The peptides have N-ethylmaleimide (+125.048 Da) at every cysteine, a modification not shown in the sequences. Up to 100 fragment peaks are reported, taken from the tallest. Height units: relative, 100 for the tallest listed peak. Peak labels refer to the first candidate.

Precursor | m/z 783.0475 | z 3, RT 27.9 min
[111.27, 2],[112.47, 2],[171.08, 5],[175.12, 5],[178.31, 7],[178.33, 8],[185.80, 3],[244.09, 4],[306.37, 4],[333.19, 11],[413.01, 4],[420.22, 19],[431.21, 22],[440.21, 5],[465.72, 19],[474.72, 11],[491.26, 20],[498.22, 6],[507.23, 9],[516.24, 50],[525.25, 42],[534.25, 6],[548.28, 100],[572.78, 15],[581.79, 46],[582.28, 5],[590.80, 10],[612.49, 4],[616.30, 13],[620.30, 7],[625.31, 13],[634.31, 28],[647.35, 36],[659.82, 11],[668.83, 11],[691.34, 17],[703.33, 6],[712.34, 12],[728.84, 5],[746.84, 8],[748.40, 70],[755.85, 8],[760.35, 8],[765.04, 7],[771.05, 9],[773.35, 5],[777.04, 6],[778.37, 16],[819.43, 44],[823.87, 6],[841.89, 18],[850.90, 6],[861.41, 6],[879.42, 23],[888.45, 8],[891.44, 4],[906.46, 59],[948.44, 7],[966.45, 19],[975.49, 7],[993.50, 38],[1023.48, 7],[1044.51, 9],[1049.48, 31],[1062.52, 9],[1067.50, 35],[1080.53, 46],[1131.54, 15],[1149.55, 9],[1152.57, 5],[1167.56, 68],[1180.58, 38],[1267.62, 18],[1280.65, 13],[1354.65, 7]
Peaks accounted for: 175.12 y1 +R; 333.19 y3 +SA; 420.22 y4 +S; 491.26 y5 +A; 548.28 y6 +G; 647.35 y7 +V; 748.40 y8 +T; 819.43 y9 +A; 906.46 y10 +S; 993.50 y11 +S; 1080.53 y12 +S; 1167.56 y13 +S; 1280.65 y14 +L; 620.30 b6; 691.34 b7 +A; 778.37 b8 +S; 879.42 b9 +T; 966.45 b10 +S; 1067.50 b11 +T; 534.25 b11^2; 1180.58 b12 +L; 590.80 b12^2; 1267.62 b13 +S; 634.31 b13^2; 1354.65 b14 +S; 850.90 b18^2; 888.45 y10-H2O; 975.49 y11-H2O; 1062.52 y12-H2O; 1149.55 y13-H2O; 516.24 b5-NH3; 760.35 b8-H2O; 861.41 b9-H2O; 431.21 b9-H2O^2; 948.44 b10-H2O; 474.72 b10-H2O^2; 1049.48 b11-H2O; 525.25 b11-H2O^2; 581.79 b12-H2O^2; 582.28 b12-NH3^2; 625.31 b13-H2O^2; 668.83 b14-H2O^2; 712.34 b15-H2O^2; 755.85 b16-H2O^2; 841.89 b18-H2O^2; 777.04 precursor-H2O^3
Possible sequences: {"RTTSSSASTSTLSSSSATVGASSAR": "99%"}
Modified residues: none
Theoretical neutral mass: 2346.1259 Da
Explained intensity: 84%
Cleavages seen: 18 of 24
Neutral mass: 2346.121 Da

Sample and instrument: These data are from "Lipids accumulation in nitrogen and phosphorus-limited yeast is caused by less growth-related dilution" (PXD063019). The study's record names Yarrowia lipolytica and Rhodotorula toruloides. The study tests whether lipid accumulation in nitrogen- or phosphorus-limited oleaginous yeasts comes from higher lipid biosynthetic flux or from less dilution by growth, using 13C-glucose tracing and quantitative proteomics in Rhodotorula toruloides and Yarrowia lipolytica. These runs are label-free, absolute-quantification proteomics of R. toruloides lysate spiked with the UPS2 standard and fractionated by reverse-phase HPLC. The peptides come from proteins digested with trypsin. For these spectra the fragmentation method was HCD.